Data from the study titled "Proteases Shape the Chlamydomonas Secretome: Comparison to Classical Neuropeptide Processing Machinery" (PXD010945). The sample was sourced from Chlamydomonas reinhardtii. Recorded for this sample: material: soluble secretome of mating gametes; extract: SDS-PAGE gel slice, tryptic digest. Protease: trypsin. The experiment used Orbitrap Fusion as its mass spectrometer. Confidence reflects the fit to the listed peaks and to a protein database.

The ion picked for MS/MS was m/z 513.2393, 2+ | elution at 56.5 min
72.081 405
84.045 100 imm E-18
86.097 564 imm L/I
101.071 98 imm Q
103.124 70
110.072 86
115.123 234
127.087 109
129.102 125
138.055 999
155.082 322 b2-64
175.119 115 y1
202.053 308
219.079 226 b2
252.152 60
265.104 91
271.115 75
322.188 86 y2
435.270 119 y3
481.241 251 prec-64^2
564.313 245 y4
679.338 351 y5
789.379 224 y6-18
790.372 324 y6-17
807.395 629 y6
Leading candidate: AM(ox)QDELFR
Estimated probability: 99%
Theoretical neutral mass: 1024.4648 Da
Precursor mass error: -0.7 ppm
Matched intensity: 59%
Cleavages seen: 6 of 7
Source protein: NAD(P)-binding domain-containing protein (CHLRE_13g578650v5, A0A2K3D072)
Neutral mass: 1024.464 Da
Order taken from the database: A1-M2